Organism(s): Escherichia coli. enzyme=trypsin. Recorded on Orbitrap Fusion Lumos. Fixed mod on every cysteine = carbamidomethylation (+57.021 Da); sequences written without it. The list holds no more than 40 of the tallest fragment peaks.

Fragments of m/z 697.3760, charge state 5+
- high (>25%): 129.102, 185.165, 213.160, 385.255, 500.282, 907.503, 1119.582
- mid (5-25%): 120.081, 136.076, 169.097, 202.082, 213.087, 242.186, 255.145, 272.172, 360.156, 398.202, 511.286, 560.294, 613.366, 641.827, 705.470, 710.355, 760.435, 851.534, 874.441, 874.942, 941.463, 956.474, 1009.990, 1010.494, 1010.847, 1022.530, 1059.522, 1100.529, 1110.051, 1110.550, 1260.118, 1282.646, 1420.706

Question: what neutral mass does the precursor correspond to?
3481.844 Da. Working: subtract the proton mass 1.00728 from the m/z, then multiply by 5.

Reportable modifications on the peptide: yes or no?
Negative.

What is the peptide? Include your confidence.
{"VLLKPATQLSNVTVHDLYAHYPDFFIDIPR": "near certain, 99%"}

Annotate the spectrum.
imm(F) 120.081, imm(Y) 136.076, int. PA 169.097, a2 185.165, int. SN 202.082, int. PD 213.087, b2 213.160, int. LK 242.186, y2-NH3 255.145, y2 272.172, int. PDF 360.156, y3 385.255, int. PATQ 398.202, y4 500.282, int. PATQL 511.286, y9^2 560.294, y5 613.366, y10^2 641.827, b7-H2O 705.470, y11^2 710.355, y6 760.435, b8 851.534, y14-H2O^2 874.942, y7 907.503, y15^2 941.463, y16^2 1009.990, y16^2 M+1 1010.494, y8 1022.530, y17^2 1059.522, y18^2 1110.051, y18^2 M+1 1110.550, y9 1119.582, y21^2 1260.118, y10 1282.646

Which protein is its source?
Glutathione-regulated potassium-efflux system ancillary protein KefG (kefG, P0A758), residues 25 to 54.

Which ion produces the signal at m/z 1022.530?
The peak at m/z 1022.530 is y8: the last 8 residues (DFFIDIPR), charge 1+.

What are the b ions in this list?
b2 and b8.